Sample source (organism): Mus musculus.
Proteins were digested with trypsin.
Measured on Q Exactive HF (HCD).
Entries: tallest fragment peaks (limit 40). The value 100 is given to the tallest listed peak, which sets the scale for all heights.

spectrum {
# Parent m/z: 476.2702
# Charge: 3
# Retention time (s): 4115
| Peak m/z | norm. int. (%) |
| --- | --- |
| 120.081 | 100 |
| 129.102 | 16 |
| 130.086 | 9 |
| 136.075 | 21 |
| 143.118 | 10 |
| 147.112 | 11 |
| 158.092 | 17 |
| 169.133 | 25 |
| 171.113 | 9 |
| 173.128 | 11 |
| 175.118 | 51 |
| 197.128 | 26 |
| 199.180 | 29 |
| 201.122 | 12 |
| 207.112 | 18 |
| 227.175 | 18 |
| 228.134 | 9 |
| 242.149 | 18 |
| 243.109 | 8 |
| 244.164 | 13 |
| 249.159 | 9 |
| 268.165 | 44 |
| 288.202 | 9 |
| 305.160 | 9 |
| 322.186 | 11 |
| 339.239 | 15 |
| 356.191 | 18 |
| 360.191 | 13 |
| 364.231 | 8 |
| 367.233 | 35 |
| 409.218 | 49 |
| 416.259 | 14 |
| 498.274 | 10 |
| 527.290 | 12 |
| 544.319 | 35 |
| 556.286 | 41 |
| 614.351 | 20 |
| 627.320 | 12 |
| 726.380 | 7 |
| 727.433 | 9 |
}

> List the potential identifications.
* LNQLVDSLQQLR - high

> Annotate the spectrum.
175.118 = y1; 544.319 = y4; 356.191 = b3; 158.092 = y1-NH3; 416.259 = y3; 527.290 = y4-NH3; 228.134 = b2; 288.202 = y2

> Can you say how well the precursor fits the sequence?
The calculated m/z is 476.2719, so the error is -3.6 ppm.